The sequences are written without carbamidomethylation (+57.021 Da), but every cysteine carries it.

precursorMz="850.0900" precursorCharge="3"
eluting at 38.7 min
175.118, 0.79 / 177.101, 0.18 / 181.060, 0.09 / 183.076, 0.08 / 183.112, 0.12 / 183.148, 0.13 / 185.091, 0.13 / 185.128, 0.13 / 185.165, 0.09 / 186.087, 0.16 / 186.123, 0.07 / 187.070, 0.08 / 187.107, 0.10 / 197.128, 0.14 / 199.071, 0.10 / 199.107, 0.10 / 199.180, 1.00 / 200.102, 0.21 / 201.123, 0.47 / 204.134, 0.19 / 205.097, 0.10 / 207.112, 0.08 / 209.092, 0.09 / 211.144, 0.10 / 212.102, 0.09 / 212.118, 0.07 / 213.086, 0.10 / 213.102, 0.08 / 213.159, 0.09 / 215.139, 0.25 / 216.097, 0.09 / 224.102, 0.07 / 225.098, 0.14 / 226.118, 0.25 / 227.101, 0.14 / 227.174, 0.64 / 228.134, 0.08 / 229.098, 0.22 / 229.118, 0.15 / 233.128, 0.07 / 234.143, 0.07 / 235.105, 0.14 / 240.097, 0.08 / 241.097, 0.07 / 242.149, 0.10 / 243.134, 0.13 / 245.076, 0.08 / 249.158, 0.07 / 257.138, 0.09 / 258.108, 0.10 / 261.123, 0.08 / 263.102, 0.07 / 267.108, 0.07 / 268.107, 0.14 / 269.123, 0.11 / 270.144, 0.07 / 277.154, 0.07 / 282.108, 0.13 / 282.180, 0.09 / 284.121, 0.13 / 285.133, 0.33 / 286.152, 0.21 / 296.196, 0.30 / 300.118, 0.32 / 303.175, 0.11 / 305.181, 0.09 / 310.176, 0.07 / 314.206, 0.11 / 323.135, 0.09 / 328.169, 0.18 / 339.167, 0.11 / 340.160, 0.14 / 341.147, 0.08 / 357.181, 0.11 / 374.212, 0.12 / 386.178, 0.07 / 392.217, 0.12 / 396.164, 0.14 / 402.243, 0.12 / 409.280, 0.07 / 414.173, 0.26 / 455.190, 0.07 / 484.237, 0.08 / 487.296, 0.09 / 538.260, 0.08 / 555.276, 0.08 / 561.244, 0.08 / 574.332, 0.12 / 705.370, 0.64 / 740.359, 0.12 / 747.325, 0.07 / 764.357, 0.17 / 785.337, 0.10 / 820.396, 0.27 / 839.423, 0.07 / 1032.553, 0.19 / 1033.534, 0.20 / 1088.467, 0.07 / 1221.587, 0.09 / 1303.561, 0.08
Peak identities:
mz,ion
175.118,y1
303.175,y2
374.212,y3
487.296,y4
574.332,y5
705.370,y6
820.396,y7
1221.587,y11
227.174,b2
286.152,y2-NH3
409.280,b4-H2O
199.180,a2
296.196,internal LIS-H2O
314.206,internal LIS
Potential peptides:
* LLISLSQGN[+0.9840]RDESTNVDMSLAQR (50%)
* LLISLSQ[+0.9840]GNRDESTNVDMSLAQR (30%)
The fragments leave the site open.
Precursor neutral mass: 2547.248 Da

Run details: The sample was taken from Homo sapiens. Sample conditions: material: urinary exosomes. Digest: trypsin. Peptides were fragmented with HCD.